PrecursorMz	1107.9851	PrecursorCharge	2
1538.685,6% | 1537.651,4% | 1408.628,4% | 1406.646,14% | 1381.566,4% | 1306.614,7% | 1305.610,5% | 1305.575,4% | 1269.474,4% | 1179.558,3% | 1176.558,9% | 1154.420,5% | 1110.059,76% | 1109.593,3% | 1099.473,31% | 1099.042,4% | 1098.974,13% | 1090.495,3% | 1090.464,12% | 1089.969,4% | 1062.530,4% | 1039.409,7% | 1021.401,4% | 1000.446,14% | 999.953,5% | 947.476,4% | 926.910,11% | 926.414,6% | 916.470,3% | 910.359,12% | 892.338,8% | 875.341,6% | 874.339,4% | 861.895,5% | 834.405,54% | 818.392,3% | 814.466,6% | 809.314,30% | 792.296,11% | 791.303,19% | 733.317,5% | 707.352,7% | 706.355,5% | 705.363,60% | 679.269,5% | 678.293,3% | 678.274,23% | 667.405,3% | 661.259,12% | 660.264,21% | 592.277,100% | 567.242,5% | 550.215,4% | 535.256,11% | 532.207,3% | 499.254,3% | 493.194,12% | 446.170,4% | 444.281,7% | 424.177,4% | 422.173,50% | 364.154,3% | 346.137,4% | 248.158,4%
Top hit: ESFEGQMTEDNIEIGIC[Carbamidomethyl]DK
Probability: 99%
Competing matches: -
Mods: carbamidomethylation on C17
Precursor mass error: +4.5 ppm
Cleavages seen: 15 of 18
Measured neutral mass: 2213.956 Da
Peak identities: 422.173 y3 | 535.256 y4 | 592.277 y5 | 705.363 y6 | 834.405 y7 | 947.476 y8 | 1176.558 y10 | 1305.610 y11 | 1406.646 y12 | 861.895 y15(2+) | 926.414 y16(2+) | 999.953 y17(2+) | 364.154 b3 | 493.194 b4 | 550.215 b5 | 678.274 b6 | 809.314 b7 | 910.359 b8 | 1039.409 b9 | 1154.420 b10 | 1381.566 b12 | 346.137 b3-H2O | 532.207 b5-H2O | 660.264 b6-H2O | 661.259 b6-NH3 | 791.303 b7-H2O | 792.296 b7-NH3 | 892.338 b8-H2O | 1021.401 b9-H2O | 1098.974 prec-H2O(2+) | 1099.473 prec-NH3(2+) | 446.170 int(EGQM) | 926.910 y16(2+) iso1 | 1306.614 y11 iso1

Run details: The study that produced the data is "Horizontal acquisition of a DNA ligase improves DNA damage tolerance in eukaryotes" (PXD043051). organism=Adineta vaga. Sample conditions: material: whole animal soluble protein extract. Protease for the digest: trypsin. For these measurements the instrument was timsTOF Pro.